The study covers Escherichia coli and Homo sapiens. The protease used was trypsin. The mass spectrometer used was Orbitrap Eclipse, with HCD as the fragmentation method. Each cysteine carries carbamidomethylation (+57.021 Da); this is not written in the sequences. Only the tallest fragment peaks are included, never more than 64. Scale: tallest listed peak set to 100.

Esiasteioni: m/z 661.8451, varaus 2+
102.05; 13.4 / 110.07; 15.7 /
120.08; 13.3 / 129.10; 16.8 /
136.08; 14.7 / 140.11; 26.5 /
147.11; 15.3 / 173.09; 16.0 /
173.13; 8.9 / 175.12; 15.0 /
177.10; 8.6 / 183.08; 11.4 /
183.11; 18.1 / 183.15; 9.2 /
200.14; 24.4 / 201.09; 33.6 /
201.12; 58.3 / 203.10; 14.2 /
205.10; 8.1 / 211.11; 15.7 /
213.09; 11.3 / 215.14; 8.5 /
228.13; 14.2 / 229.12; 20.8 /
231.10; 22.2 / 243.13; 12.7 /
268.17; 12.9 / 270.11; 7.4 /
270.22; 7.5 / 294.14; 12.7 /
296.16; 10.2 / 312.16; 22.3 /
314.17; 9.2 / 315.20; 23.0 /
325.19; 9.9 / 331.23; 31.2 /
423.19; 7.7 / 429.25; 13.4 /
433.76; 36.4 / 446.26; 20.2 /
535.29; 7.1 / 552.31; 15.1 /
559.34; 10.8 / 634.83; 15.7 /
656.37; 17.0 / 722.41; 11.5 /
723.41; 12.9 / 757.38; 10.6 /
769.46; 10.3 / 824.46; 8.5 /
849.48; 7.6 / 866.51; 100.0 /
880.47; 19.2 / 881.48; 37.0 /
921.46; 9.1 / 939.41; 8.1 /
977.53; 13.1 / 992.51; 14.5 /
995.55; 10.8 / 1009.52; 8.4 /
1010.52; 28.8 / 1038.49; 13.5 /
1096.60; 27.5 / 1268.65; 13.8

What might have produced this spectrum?
EAIEGTYIDK(prop)K, 0.90

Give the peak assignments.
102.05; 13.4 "a1+" / 110.07; 15.7 "unknown" /
120.08; 13.3 "unknown" / 129.10; 16.8 "y1-H2O+" /
136.08; 14.7 "imm Y" / 140.11; 26.5 "unknown" /
147.11; 15.3 "y1+" / 173.09; 16.0 "a2+" /
173.13; 8.9 "unknown" / 175.12; 15.0 "unknown" /
177.10; 8.6 "unknown" / 183.08; 11.4 "b2-H2O+" /
183.11; 18.1 "unknown" / 183.15; 9.2 "unknown" /
200.14; 24.4 "unknown" / 201.09; 33.6 "b2+" /
201.12; 58.3 "unknown" / 203.10; 14.2 "unknown" /
205.10; 8.1 "unknown" / 211.11; 15.7 "unknown" /
213.09; 11.3 "unknown" / 215.14; 8.5 "unknown" /
228.13; 14.2 "unknown" / 229.12; 20.8 "unknown" /
231.10; 22.2 "unknown" / 243.13; 12.7 "unknown" /
268.17; 12.9 "unknown" / 270.11; 7.4 "unknown" /
270.22; 7.5 "unknown" / 294.14; 12.7 "unknown" /
296.16; 10.2 "b3-H2O+" / 312.16; 22.3 "unknown" /
314.17; 9.2 "b3+" / 315.20; 23.0 "unknown" /
325.19; 9.9 "unknown" / 331.23; 31.2 "y2+" /
423.19; 7.7 "unknown" / 429.25; 13.4 "unknown" /
433.76; 36.4 "unknown" / 446.26; 20.2 "y3+" /
535.29; 7.1 "unknown" / 552.31; 15.1 "unknown" /
559.34; 10.8 "y4+" / 634.83; 15.7 "unknown" /
656.37; 17.0 "unknown" / 722.41; 11.5 "y5+" /
723.41; 12.9 "unknown" / 757.38; 10.6 "unknown" /
769.46; 10.3 "unknown" / 824.46; 8.5 "unknown" /
849.48; 7.6 "unknown" / 866.51; 100.0 "unknown" /
880.47; 19.2 "y7+" / 881.48; 37.0 "unknown" /
921.46; 9.1 "unknown" / 939.41; 8.1 "unknown" /
977.53; 13.1 "unknown" / 992.51; 14.5 "unknown" /
995.55; 10.8 "unknown" / 1009.52; 8.4 "y8+" /
1010.52; 28.8 "unknown" / 1038.49; 13.5 "unknown" /
1096.60; 27.5 "unknown" / 1268.65; 13.8 "unknown"

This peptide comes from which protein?
Small ribosomal subunit protein uS17 (RPS11, P62280, Homo sapiens), residues 49 to 59.

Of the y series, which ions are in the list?
y1, y2, y3, y4, y5, y7 and y8.

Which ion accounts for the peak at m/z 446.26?
The peak at m/z 446.26 is y3+: the last 3 residues (DKK), charge 1+.